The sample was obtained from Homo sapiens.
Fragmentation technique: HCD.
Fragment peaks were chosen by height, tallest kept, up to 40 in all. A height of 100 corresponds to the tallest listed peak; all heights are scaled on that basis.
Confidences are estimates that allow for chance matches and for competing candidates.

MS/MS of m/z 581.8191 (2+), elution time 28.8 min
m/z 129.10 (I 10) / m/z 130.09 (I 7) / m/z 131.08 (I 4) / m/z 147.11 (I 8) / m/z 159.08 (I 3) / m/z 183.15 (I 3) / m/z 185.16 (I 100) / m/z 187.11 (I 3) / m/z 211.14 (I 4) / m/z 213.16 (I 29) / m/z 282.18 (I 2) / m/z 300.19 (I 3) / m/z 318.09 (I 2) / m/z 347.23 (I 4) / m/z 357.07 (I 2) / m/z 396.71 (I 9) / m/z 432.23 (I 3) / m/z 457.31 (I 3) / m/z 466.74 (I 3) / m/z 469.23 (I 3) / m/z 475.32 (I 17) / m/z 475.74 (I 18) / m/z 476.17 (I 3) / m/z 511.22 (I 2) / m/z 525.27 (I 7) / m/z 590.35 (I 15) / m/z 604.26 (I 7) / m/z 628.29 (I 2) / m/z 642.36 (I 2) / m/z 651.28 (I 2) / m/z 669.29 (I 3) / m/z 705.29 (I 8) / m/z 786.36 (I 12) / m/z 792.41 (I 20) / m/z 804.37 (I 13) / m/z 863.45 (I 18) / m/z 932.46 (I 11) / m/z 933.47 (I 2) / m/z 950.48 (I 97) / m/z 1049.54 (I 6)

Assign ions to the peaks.
y1 (147.11); y3 (347.23); y4 (475.32); y5 (590.35); y7 (792.41); y7^2+ (396.71); y8 (863.45); y8^2+ (432.23); y9 (950.48); y9^2+ (475.74); y10 (1049.54); y10^2+ (525.27); b2 (213.16); b3 (300.19); y1-18 (129.10); y1-17 (130.09); y4-18 (457.31); y9-18 (932.46); y9-18^2+ (466.74); b3-18 (282.18); a2 (185.16); int. SA-28 (131.08); int. SA (159.08); int. VS (187.11); int. SDD (318.09)

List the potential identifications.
{"IVSASDDKTVK": 0.99}

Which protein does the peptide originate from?
POC1 centriolar protein homolog A (POC1A, Q8NBT0), residues 160 to 170.

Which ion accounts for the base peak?
The signal at m/z 185.16 is annotated a2: the first 2 residues (IV), charge 1+, minus CO.

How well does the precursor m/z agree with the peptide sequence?
The mass error is -0.4 ppm, as the calculated m/z is 581.8193.